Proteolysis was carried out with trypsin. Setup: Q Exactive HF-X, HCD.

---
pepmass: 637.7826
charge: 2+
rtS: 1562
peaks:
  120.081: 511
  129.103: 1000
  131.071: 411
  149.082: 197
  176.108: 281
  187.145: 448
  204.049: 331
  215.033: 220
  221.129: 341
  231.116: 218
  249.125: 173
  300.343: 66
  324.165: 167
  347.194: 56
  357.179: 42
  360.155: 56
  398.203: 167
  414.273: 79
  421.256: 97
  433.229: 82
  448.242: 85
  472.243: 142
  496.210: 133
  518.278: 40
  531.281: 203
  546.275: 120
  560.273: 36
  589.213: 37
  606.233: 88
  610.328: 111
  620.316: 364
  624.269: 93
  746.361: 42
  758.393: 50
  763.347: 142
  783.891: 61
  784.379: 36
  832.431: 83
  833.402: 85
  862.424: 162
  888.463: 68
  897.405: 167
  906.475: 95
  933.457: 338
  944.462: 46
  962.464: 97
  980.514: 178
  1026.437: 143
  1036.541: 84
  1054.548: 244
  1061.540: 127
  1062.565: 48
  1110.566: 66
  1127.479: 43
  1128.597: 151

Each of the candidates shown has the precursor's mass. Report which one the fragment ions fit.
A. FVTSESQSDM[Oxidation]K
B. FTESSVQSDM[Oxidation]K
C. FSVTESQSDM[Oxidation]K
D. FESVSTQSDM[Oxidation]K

(B)
Totals of matched b and y ions: 3 for A, 5 for B, 3 for C and 3 for D.

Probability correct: 99%
Annotated peaks:
496.21,y(4)
624.27,y(5)
897.41,y(8)
1026.44,y(9)
249.13,b(2)
129.10,y(1)-H2O
560.27,y(5)-CH4SO
833.40,y(8)-CH4SO
231.12,b(2)-H2O
360.16,b(3)-H2O
221.13,a(2)
120.08,F immonium